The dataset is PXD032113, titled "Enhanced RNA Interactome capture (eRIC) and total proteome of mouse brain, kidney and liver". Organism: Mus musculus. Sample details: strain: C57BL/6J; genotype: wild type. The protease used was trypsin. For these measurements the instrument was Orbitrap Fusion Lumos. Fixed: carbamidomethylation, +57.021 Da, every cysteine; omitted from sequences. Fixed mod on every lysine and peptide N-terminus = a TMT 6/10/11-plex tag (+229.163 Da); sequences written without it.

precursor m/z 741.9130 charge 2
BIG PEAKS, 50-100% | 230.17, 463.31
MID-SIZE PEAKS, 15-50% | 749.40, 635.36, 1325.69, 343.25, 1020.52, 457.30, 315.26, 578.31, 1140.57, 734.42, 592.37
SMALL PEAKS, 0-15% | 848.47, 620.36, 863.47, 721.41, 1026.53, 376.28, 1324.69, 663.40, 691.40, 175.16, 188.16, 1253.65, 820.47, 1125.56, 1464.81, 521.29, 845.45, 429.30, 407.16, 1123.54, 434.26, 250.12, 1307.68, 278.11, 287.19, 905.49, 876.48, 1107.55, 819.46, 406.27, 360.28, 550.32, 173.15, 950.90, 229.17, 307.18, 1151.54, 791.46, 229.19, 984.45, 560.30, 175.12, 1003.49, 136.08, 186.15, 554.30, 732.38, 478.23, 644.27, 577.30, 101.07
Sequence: INYEVGDSK
Confidence: confident, 99%
Competing matches: nothing close
Molecular formula: C60[13C]8H109N13[15N]2O21 | Share of listed intensity explained: 76% | Backbone bonds with an ion: 8 of 8 | From protein: Cold shock domain-containing protein E1 (Csde1, Q91W50) | Residues: 688-696 | Organism: Mus musculus | Specificity: one end was not made by the enzyme | Order not shown by the fragments: none
Assigned peaks: 230.17 is cleaved tag; 463.31 is y2; 749.40 is b4; 635.36 is y4; 343.25 is b1; 1020.52 is b7; 457.30 is b2; 315.26 is a1; 1140.57 is y8; 734.42 is y5; 592.37 is a3; 848.47 is b5; 620.36 is b3; 863.47 is y6; 721.41 is a4; 1026.53 is y7; 376.28 is y1; 820.47 is a5; 845.45 is y6-H2O; 429.30 is a2; 407.16 is internal-NYE; 1123.54 is y8-NH3; 250.12 is internal-NY-CO; 278.11 is internal-NY; 905.49 is b6; 1107.55 is b8; 1003.49 is b7-NH3; 136.08 is immonium Y; 732.38 is b4-NH3